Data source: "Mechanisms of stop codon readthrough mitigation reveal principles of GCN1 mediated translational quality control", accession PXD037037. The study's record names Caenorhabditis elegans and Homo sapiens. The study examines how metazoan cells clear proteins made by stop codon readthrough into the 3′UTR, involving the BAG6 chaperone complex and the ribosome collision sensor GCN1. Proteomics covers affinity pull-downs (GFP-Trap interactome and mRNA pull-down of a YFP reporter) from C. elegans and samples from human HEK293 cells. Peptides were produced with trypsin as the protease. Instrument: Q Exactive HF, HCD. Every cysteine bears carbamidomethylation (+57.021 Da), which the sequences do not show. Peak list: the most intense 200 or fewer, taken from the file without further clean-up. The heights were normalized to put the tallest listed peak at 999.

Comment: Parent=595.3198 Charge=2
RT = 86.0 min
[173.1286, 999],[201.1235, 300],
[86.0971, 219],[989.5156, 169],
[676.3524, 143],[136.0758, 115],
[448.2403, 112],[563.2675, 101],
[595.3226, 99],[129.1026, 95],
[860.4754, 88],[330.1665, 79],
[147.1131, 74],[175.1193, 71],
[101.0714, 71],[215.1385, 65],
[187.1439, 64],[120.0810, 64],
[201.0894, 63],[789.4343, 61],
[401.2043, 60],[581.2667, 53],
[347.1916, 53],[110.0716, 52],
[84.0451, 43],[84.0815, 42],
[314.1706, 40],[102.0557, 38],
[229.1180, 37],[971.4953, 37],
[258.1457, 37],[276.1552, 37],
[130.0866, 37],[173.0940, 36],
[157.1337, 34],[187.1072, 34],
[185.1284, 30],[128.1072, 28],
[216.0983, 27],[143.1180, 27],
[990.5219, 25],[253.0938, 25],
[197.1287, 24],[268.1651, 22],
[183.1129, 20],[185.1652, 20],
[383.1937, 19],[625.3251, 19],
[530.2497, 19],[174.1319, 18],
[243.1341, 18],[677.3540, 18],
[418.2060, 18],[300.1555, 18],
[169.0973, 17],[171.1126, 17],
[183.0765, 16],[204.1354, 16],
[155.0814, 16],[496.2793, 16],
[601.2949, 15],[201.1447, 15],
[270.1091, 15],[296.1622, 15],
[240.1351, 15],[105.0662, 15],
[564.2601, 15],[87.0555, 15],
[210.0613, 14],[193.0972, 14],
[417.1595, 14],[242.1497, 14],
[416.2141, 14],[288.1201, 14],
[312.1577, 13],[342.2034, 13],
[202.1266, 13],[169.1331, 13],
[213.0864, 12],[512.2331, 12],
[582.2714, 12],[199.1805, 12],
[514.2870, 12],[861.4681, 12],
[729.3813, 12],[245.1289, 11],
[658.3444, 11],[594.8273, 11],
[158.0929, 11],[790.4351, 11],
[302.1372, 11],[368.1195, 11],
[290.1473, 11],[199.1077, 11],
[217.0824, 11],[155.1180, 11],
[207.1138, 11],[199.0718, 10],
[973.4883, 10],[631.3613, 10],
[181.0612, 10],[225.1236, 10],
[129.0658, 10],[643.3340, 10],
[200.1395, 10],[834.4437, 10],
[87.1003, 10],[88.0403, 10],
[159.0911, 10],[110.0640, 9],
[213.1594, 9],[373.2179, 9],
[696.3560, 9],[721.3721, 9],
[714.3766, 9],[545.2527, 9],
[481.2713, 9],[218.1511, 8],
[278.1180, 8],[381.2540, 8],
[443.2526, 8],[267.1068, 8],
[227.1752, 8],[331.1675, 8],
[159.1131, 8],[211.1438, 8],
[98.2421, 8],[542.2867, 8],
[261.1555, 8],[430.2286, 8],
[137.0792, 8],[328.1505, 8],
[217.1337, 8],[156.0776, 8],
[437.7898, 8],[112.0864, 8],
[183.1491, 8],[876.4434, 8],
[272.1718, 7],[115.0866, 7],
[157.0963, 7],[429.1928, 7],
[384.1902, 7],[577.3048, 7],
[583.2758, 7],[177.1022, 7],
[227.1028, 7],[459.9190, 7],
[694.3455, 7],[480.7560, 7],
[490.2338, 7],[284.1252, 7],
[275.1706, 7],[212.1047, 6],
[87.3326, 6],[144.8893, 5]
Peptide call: TVEAILDTAEK
Estimated probability: 99%
Mods: none; Theoretical neutral mass: 1188.6238 Da; Precursor mass error: +1.1 ppm; Matched intensity: 67%; Bonds covered: 9 of 10; Measured neutral mass: 1188.625 Da
Peak assignments: 84.0451 [immonium E-18], 84.0815 [immonium K-17], 86.0971 [immonium L/I], 87.1003 [immonium L/I iso1], 88.0403 [immonium D], 102.0557 [immonium E], 129.1026 [y1-18], 130.0866 [y1-17], 147.1131 [y1], 155.0814 [internal TA-18], 157.1337 [internal AI-28], 173.0940 [internal TA], 173.1286 [a2], 174.1319 [a2 iso1], 183.1129 [b2-18], 185.1284 [internal AI], 199.0718 [internal DT-18], 199.1805 [internal IL-28], 201.1235 [b2], 202.1266 [b2 iso1], 217.0824 [internal DT], 227.1752 [internal IL], 229.1180 [internal VE], 258.1457 [y2-18], 270.1091 [internal DTA-18], 276.1552 [y2], 284.1252 [internal TAE-18], 288.1201 [internal DTA], 296.1622 [internal EAI-18], 300.1555 [internal VEA], 302.1372 [internal TAE], 312.1577 [b3-18], 314.1706 [internal EAI], 330.1665 [b3], 331.1675 [b3 iso1], 342.2034 [internal ILD], 347.1916 [y3], 383.1937 [b4-18], 401.2043 [b4], 417.1595 [internal DTAE], 430.2286 [y4-18], 443.2526 [internal ILDT], 448.2403 [y4], 496.2793 [b5-18], 514.2870 [b5], 545.2527 [y5-18], 563.2675 [y5], 595.3226 [parent^2+], 658.3444 [y6-18], 676.3524 [y6], 677.3540 [y6 iso1], 789.4343 [y7], 790.4351 [y7 iso1], 860.4754 [y8], 989.5156 [y9], 990.5219 [y9 iso1]